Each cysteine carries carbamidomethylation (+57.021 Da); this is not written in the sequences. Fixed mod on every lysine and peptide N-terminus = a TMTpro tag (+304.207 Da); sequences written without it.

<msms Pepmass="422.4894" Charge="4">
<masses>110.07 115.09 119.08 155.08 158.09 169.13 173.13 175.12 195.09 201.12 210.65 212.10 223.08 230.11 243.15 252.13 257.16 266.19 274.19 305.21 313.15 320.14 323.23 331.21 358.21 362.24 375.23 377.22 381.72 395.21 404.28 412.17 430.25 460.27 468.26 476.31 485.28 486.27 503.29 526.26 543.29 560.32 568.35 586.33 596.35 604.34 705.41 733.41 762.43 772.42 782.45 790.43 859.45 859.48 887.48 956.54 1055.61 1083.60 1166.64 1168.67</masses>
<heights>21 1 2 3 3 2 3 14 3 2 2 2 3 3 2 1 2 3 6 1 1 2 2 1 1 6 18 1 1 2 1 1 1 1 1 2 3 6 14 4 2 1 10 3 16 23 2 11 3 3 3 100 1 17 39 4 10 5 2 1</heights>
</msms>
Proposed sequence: GPHHGPPVTQTVR, almost certain
Calculated monoisotopic mass: 1685.9286 Da
Error: -0.1 ppm
Bonds covered: 10 of 12
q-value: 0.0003
Protein match: Tenascin-X-like (LOC103058559, A0A9F5MYM3)
Residues: 449-461
Organism: Python bivittatus
Ion assignments:
* 110.07 = Imm-H
* 155.08 = GP internal
* 158.09 = y1-NH3
* 173.13 = VT-CO internal
* 175.12 = y1
* 195.09 = HG internal
* 201.12 = VT internal
* 212.10 = TQ-H2O internal
* 230.11 = TQ internal
* 243.15 = y4-H2O(2+)
* 252.13 = GPP internal
* 257.16 = y2-NH3
* 274.19 = y2
* 305.21 = cleaved tag
* 358.21 = y3-NH3
* 362.24 = b1
* 375.23 = y3
* 485.28 = y4-H2O
* 486.27 = y4-NH3
* 503.29 = y4
* 568.35 = a3
* 586.33 = y5-H2O
* 596.35 = b3
* 604.34 = y5
* 705.41 = a4
* 733.41 = b4
* 762.43 = a5
* 772.42 = b5-H2O
* 782.45 = y7-H2O
* 790.43 = b5
* 859.48 = a6
* 887.48 = b6
* 1055.61 = a8
* 1083.60 = b8
* 1166.64 = b9-H2O

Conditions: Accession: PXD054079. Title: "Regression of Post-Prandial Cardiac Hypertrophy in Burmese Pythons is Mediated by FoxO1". organism=Python bivittatus. Sample conditions: material: heart ventricle tissue; mixed: pooled feeding timepoints (TMT multiplex). The protease here was trypsin. Recorded on Q Exactive HF-X. These are deconvoluted peaks, so an ion of higher charge, the precursor included, can appear at its 1+ m/z.